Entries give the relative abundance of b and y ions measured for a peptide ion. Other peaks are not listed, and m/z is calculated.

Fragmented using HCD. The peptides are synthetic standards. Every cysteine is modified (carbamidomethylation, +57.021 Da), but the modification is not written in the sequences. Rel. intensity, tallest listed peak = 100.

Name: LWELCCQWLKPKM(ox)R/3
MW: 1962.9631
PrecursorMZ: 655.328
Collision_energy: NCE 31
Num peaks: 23
175.119 7 y1
300.171 45 b2
322.154 1 y2
338.202 2 y5++
429.213 13 b3
450.249 1 y3
487.784 1 y7++
542.297 2 b4
547.302 36 y4
551.813 2 y8++
631.828 13 y9++
675.397 13 y5
711.844 35 y10++
768.386 50 y11++
788.481 7 y6
832.907 100 y12++
925.947 20 y13++
974.560 5 y7
990.417 4 b7
1102.619 2 y8
1176.496 2 b8
1262.650 2 y9
1422.680 1 y10

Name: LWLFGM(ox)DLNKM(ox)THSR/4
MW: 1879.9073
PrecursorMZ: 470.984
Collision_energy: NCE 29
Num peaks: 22
175.119 7 y1
262.151 5 y2
300.171 47 b2
388.198 5 y6++
413.255 2 b3
441.204 13 y11+++
445.219 7 y7++
490.227 40 y12+++
500.258 9 y4
501.761 9 y8++
527.922 26 y13+++
559.275 13 y9++
589.948 2 y14+++
617.345 2 b5
632.792 8 y10++
647.293 4 y5
661.303 100 y11++
734.837 69 y12++
775.388 2 y6
791.379 10 y13++
889.431 2 y7
1002.515 2 y8

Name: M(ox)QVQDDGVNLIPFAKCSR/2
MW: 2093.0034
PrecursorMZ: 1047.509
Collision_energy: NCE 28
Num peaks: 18
276.101 10 b2
375.170 13 b3
422.182 7 y3
618.255 4 b5
733.282 7 b6
860.428 5 y15++
865.435 100 y7
889.372 4 b8
909.962 6 y16++
978.519 10 y8
1091.603 4 y9
1116.499 9 b10
1205.646 14 y10
1229.583 5 b11
1361.736 10 y12
1476.763 5 y13
1591.790 7 y14
1719.848 11 y15

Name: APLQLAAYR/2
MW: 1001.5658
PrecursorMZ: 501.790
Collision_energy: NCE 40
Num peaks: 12
169.097 81 b2
175.119 100 y1
282.181 19 b3
338.182 13 y2
409.219 19 y3
466.272 7 y8++
480.257 54 y4
593.341 79 y5
594.361 21 b6
721.399 74 y6
834.483 55 y7
931.536 9 y8

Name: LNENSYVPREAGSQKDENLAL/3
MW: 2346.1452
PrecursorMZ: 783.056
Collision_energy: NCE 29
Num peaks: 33
132.102 31 y1
203.139 30 y2
228.134 100 b2
316.223 3 y3
357.177 29 b3
471.220 5 b4
558.252 6 b5
559.309 2 y5
573.293 16 y11++
709.339 2 b13++
715.865 3 y13++
721.315 3 b6
764.392 52 y14++
773.368 4 b14++
802.430 4 y7
813.926 19 y15++
820.384 5 b7
837.416 4 b15++
894.929 9 b16++
895.458 24 y16++
917.436 3 b8
938.974 27 y17++
959.451 9 b17++
995.995 26 y18++
1016.472 9 b18++
1060.516 27 y19++
1073.014 4 b19++
1073.537 3 b9
1074.543 3 y10
1108.533 3 b20++
1117.538 11 y20++
1274.622 3 y12
1527.776 9 y14

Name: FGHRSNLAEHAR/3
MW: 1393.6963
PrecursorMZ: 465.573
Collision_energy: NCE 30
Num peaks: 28
175.119 14 y1
192.111 14 y3++
205.097 8 b2
246.156 12 y2
256.632 3 y4++
292.151 9 y5++
293.148 2 b5++
342.156 1 b3
348.693 2 y6++
350.170 32 b6++
383.215 44 y3
406.712 38 b7++
442.230 18 b8++
506.752 6 b9++
512.258 62 y4
527.281 18 y9++
575.281 5 b10++
583.295 59 y5
595.810 38 y10++
610.800 2 b11++
624.321 100 y11++
696.379 8 y6
699.332 29 b6
810.422 2 y7
812.416 8 b7
883.453 3 b8
897.454 2 y8
1012.496 10 b9

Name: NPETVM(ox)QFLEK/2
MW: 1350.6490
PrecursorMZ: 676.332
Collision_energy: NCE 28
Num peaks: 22
147.113 18 y1
212.103 27 b2
276.155 23 y2
341.146 20 b3
389.239 17 y3
406.205 2 y6++
442.193 11 b4
455.739 4 y7++
536.308 16 y4
541.262 3 b5
570.784 2 y9++
619.310 100 y10++
664.366 21 y5
688.297 4 b6
811.402 59 y6
816.356 3 b7
910.470 30 y7
963.424 4 b8
1011.518 60 y8
1140.561 19 y9
1205.551 2 b10
1237.613 2 y10